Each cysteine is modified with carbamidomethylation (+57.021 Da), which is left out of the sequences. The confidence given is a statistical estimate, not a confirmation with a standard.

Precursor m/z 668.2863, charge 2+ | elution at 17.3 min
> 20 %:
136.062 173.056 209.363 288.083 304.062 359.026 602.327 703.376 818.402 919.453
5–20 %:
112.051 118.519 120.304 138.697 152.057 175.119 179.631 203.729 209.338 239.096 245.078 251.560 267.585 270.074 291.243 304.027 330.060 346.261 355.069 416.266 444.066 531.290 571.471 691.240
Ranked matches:
- DGDETDTADLQR 0.99
PTMs: none
Molecular formula: C51H82N16O26
Monoisotopic mass: 1334.5586 Da
Mass error: -0.4 ppm
Measured neutral mass: 1334.558 Da
Assignments: y8 = 919.453; y6 = 703.376; y7 = 818.402; b3 = 288.083; y5 = 602.327; b2 = 173.056; y4 = 531.290; y3 = 416.266; y1 = 175.119; b3-H2O = 270.074

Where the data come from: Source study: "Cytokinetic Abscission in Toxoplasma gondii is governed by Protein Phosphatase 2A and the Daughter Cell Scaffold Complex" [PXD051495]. Sampled organism(s): Toxoplasma gondii. Parasite lysates immunoprecipitated with anti-Ty or anti-myc on protein A beads; iST kit (IP) or urea/trypsin in-solution digestion (input); nanoLC C18 90 min gradient, Q Exactive HF, data-dependent HCD. The proteins underwent trypsin digestion. Measured on Q Exactive HF.